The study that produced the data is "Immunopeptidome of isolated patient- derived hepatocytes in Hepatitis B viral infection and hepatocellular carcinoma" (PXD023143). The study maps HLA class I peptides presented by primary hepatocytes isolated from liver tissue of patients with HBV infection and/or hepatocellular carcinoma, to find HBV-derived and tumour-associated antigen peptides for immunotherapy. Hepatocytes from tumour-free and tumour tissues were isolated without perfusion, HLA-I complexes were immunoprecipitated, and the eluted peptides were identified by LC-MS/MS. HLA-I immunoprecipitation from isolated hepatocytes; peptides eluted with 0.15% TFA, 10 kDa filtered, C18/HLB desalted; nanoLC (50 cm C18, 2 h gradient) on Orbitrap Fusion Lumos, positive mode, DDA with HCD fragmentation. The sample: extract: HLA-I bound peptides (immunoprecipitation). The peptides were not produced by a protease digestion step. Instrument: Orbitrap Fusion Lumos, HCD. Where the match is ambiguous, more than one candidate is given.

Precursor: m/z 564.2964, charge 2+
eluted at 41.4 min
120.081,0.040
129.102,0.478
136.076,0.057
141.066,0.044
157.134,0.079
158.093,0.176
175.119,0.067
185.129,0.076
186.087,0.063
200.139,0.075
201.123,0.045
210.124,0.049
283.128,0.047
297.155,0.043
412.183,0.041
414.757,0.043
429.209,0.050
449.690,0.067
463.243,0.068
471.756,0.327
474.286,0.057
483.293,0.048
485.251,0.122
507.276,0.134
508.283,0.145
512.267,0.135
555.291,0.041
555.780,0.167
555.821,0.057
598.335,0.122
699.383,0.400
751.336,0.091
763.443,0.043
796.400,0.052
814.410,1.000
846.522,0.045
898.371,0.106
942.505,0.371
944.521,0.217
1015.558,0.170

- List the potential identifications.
    NAKDTIFYR (prob. 99%)

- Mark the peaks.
  814.410 y6
699.383 y5
942.505 y7
471.756 y7++
158.093 a2
555.780 precursor-NH3++
507.276 y8++
598.335 y4
485.251 y3
200.139 internal-AK
463.243 y7-NH3++
175.119 y1
186.087 b2
136.076 imm(Y)
796.400 y6-H2O
429.209 b4
297.155 b3-NH3
412.183 b4-NH3
555.291 precursor-H2O++
120.081 imm(F)

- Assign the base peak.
  m/z 814.410 = y6; the last 6 residues (DTIFYR), charge 1+.